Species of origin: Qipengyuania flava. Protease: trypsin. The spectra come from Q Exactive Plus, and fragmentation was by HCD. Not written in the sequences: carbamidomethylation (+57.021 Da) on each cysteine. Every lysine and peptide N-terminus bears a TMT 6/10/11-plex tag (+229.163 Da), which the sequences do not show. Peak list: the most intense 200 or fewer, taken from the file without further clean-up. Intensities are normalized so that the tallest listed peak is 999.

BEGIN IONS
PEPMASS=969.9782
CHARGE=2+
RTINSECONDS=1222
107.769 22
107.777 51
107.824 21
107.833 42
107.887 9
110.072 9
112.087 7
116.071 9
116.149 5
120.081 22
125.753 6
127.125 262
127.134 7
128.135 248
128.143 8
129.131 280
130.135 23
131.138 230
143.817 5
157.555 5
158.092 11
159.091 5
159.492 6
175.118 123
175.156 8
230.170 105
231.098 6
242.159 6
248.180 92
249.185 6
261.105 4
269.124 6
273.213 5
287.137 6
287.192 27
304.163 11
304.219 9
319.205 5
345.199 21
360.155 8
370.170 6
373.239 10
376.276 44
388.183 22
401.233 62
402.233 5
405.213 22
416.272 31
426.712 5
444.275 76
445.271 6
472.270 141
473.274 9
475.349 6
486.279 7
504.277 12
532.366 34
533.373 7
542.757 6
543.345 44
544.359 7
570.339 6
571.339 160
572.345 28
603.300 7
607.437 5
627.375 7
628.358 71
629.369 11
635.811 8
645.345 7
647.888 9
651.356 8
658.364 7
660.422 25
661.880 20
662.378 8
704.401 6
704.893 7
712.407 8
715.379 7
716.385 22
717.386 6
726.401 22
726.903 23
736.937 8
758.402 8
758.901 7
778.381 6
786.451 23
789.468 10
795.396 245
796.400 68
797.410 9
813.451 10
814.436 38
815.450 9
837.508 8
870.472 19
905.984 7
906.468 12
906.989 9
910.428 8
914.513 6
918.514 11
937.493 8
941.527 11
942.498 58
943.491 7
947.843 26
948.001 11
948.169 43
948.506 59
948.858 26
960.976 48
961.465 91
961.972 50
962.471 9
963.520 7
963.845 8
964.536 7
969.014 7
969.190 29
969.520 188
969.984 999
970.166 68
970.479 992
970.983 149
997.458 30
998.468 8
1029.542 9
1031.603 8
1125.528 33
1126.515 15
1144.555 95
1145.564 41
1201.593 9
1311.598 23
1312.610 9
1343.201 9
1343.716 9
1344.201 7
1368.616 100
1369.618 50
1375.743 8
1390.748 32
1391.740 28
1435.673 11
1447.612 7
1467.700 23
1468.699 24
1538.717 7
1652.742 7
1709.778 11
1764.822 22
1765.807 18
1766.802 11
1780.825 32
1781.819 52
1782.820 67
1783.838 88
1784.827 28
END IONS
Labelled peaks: precursor(2+) 969.98; precursor(2+) 13C 970.48; reporter ion 129.13; reporter ion 127.13; reporter ion 128.14; y7 795.40; reporter ion 131.14; b4 571.34; precursor(2+) 13C2 970.98; b3 472.27; y1 175.12; intact tag 230.17; y12 1368.62; b9 1144.56; precursor-17(2+) 961.47; a3 444.28; b5 628.36; y7 13C 796.40; b2 401.23; b7 942.50; y12 13C 1369.62; precursor-17(2+) 13C 961.97; precursor-18(2+) 960.98; a4 543.35; b9 13C 1145.56; b6 814.44; y10 1125.53; y9 997.46; b4 13C 572.35; b1 287.19; y13 13C 1468.70; y11 1311.60; reporter ion 130.14; y13 1467.70; y3-17 388.18; y3 405.21; imm. F 120.08; b15 1764.82; y4 504.28; y1-17 158.09; b12 1435.67; y2 304.16; a2 373.24; y7 13C2 797.41; y11 13C 1312.61; b3 13C 473.27; b8 1029.54; b10 1201.59; precursor-17(2+) 13C2 962.47; y8 910.43; y5 651.36; y9 13C 998.47; y14 1538.72; imm. R-17 112.09; reporter ion 127.13; y15 1652.74; y2-17 287.14; y7-17 778.38; TE internal 231.10; imm. W 159.09; b2 13C 402.23
Matches:
* GNAVGWQSDGSFVTER	firm
Modified residues: only the fixed ones
Calculated monoisotopic mass: 1937.9434 Da
Precursor error: -0.8 ppm
Matched intensity: 74%
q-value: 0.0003
Protein match: CusA/CzcA family heavy metal efflux RND transporter (D0Y83_08875, A0A222EW50)
Residues: 173-188
Organism: Qipengyuania flava
Order not shown by the fragments: none